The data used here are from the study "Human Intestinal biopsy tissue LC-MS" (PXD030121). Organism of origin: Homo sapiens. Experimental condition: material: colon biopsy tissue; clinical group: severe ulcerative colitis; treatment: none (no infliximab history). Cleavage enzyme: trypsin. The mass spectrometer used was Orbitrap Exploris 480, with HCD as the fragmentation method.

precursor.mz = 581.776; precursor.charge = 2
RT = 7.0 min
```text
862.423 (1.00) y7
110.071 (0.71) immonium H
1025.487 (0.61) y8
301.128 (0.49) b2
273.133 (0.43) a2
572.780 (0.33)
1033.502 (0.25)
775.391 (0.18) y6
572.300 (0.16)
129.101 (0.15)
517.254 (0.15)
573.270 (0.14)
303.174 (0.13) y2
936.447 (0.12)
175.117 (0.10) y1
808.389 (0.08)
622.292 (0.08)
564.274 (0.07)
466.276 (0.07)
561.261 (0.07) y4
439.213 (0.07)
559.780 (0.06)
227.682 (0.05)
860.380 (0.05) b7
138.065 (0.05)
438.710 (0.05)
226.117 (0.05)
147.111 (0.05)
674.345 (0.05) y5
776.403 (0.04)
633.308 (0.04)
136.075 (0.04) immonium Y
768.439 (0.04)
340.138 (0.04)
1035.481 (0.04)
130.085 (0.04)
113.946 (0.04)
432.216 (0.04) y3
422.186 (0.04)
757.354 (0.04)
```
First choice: HYSTLEEQR
Probability: 99%
Formula: C49H75N15O18
Calculated monoisotopic mass: 1161.5415 Da
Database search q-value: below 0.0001
Source protein: Golgin subfamily A member 1 (GOLGA1, Q92805)
Position in protein: 236-244